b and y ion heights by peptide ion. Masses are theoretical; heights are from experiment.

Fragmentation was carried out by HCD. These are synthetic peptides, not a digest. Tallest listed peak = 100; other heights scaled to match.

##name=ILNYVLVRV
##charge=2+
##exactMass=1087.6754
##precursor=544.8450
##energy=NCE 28
mass	Relative intensity %	assignment
862.515	100	y(7)
585.408	35	y(5)
748.472	28	y(6)
486.340	26	y(4)
227.175	25	b(2)
975.599	17	y(8)
341.218	15	b(3)
373.256	7	y(3)
274.187	6	y(2)
504.282	5	b(4)
603.350	2	b(5)
118.086	1	y(1)
488.303	1	y(8)^2+

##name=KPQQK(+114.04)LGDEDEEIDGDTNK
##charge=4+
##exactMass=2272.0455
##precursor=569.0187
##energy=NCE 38
mass	Relative intensity %	assignment
649.279	100	y(6)
534.252	56	y(5)
362.203	31	y(3)
226.155	27	b(2)
261.156	23	y(2)
147.113	14	y(1)
762.363	14	y(7)
837.494	14	b(6)
627.310	13	b(10)^2+
691.831	13	b(11)^2+
724.410	13	b(5)
477.230	10	y(4)
354.214	9	b(3)
482.272	9	b(4)
505.275	9	b(8)^2+
569.796	9	b(9)^2+
756.352	8	b(12)^2+
1009.543	8	b(8)
1138.585	7	b(9)
337.186	5	b(8)^3+
891.405	5	y(8)
894.516	5	b(7)

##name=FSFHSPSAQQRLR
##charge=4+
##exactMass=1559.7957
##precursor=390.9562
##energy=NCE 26
mass	Relative intensity %	assignment
471.916	100	y(12)^3+
521.791	86	y(9)^2+
478.275	83	y(8)^2+
393.883	62	y(10)^3+
590.321	34	y(10)^2+
442.906	25	y(11)^3+
429.749	15	y(7)^2+
319.186	14	y(8)^3+
235.108	7	b(2)
175.119	5	y(1)
303.637	5	b(5)^2+
386.233	5	y(6)^2+
260.121	4	b(4)^2+
519.235	4	b(4)
348.197	2	y(9)^3+